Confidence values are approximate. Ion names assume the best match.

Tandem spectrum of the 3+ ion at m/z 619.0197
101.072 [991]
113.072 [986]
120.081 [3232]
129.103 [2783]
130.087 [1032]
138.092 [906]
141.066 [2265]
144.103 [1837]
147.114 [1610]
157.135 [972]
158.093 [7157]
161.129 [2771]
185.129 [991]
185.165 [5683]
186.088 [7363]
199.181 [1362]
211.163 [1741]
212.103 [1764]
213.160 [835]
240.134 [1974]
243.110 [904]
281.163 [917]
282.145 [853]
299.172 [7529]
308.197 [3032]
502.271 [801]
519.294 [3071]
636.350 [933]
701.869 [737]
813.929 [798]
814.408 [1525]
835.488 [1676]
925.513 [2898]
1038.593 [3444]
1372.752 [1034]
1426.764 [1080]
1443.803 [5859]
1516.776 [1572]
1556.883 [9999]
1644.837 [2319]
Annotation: nothing assigned
Best hit: no peptide assigned
Neutral mass: 1854.037 Da

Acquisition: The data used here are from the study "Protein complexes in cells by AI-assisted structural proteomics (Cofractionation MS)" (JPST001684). Sample species: Bacillus subtilis subsp. subtilis str. 168. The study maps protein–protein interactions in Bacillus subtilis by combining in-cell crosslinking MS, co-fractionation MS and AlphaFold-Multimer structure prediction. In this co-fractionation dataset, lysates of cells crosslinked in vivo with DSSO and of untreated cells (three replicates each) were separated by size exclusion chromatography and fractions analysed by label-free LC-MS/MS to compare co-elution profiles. Conditions of this sample: strain: 168. The protease used was trypsin. Analysis was carried out on Q Exactive.